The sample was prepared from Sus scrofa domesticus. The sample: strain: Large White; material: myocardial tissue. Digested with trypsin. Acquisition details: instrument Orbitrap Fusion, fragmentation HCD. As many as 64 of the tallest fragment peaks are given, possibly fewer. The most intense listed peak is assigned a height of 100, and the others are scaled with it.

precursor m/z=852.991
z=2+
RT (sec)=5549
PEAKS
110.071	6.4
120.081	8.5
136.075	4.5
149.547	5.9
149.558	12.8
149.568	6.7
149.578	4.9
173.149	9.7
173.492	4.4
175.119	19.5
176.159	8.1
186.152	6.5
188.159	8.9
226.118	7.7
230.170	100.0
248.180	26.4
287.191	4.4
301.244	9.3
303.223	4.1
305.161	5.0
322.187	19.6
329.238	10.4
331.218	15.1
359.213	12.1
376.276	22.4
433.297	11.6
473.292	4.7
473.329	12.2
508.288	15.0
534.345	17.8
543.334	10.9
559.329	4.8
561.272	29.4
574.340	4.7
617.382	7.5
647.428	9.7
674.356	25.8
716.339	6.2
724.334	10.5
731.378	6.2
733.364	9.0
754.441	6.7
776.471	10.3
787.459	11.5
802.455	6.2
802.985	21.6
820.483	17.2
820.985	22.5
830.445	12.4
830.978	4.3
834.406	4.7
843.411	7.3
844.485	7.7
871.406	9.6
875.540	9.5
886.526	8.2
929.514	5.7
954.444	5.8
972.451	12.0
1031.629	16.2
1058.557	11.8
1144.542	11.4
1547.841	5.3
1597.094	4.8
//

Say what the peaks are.
230.170	whole tag
303.223	a1
331.218	b1
376.276	y1
433.297	y2
534.345	y3
559.329	b2
647.428	y4
674.356	b3
731.378	b4
776.471	y5
802.455	a5
830.445	b5
844.485	precursor-NH3^2
875.540	y6
929.514	b6
1031.629	y8
1058.557	b7

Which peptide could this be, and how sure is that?
#1 [TMT6plex]-TK[Succinyl]DGVVEITGK[TMT6plex] [90%]

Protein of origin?
Heat shock protein beta-1 (HSPB1, Q5S1U1), residues 115 to 125 (shared; other genes: 11).

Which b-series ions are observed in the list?
b1, b2, b3, b4, b5, b6 and b7.

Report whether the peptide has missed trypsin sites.
Zero.